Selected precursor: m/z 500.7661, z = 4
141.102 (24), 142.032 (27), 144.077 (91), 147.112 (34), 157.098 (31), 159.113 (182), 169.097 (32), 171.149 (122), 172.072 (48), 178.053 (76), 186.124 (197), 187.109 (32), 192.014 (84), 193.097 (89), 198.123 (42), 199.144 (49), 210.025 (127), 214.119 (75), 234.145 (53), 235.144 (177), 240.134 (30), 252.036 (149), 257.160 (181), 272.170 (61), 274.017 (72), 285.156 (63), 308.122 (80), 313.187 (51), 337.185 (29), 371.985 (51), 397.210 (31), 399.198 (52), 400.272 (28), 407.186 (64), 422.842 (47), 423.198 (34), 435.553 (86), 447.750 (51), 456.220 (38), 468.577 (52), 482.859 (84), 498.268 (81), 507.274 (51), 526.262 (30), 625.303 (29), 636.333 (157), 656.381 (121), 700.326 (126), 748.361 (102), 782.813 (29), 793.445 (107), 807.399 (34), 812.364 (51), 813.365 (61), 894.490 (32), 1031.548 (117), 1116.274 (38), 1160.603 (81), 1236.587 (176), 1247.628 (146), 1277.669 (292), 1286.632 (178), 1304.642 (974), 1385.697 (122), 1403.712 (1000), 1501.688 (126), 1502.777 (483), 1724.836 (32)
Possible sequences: {"(+57.02)-NLNVVVGSEHTHGAQKPR": 0.90}
Modified residues: carbamidomethylation on the N-terminus
Formula: C84H138N30O27
Monoisotopic mass: 1999.0348 Da
Precursor error: +0.3 ppm
From protein: Large ribosomal subunit protein uL13 (rplM, A0A1M5GAA6)
Order not fixed by the main ion series: G13-Q15, P17-R18
Annotated peaks:
  144.077 a1+
  157.098 int VG
  171.149 int VV-CO
  172.072 b1+
  186.124 int NV-CO
  199.144 int VV
  214.119 int NV
  257.160 a2+
  272.170 y2+
  285.156 b2+
  313.187 int NVV
  399.198 b3+
  400.272 y3+
  435.553 y12+++
  447.750 y8++
  468.577 y13+++
  498.268 b4+
  507.274 y9-H2O++
  656.381 y6+
  793.445 y7+
  894.490 y8+
  1031.548 y9+
  1160.603 y10+
  1247.628 y11+
  1286.632 y12-H2O+
  1304.642 y12+
  1385.697 y13-H2O+
  1403.712 y13+
  1502.777 y14+

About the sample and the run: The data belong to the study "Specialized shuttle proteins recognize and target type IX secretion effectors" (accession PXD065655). The sample was prepared from Flavobacterium johnsoniae. Sample conditions: strain: CJ1827 (streptomycin-resistant derivative of ATCC 17061); material: cell lysate; medium: Casitone Yeast Extract (CYE); extract: anti-GFP co-immunoprecipitation after DSSO cross-linking. enzyme=trypsin. The experiment used Q Exactive Plus as its mass spectrometer. Processing: isotope clusters collapsed and converted to charge 1; other peaks left as measured.